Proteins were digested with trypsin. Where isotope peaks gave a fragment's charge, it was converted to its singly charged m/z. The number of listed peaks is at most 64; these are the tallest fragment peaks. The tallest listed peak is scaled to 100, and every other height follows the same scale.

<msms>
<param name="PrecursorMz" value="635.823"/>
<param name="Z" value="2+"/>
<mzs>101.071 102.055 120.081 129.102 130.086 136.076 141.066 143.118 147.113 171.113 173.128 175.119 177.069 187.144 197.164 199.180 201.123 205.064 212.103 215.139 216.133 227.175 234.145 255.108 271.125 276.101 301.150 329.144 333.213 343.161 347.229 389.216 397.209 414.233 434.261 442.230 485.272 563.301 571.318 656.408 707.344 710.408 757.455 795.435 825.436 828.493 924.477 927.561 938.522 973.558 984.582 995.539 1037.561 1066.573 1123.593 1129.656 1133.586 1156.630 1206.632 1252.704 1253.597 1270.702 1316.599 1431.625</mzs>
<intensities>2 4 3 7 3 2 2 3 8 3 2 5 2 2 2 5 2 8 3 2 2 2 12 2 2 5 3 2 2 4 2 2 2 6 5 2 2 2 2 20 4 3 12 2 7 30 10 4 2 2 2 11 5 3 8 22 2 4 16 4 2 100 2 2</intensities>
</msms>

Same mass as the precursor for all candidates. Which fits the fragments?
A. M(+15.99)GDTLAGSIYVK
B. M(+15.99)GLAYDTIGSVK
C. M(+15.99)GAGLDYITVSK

It's C: M(+15.99)GAGLDYITVSK. b and y ions that find a matching peak: 4 for A, 5 for B and 12 for C.

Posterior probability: 0.99
Explained peaks: y1 147.113, y2 234.145, y3 333.213, y4 434.261, y6 710.408, y7 825.436, y8 938.522, y9 995.539, y10 1066.573, y11 1123.593, b2 205.064, b3 276.101, y1-18 129.102, y1-17 130.086, y2-18 216.133, b2-64 141.066, b3-64 212.103, a2 177.069, Imm-Y 136.076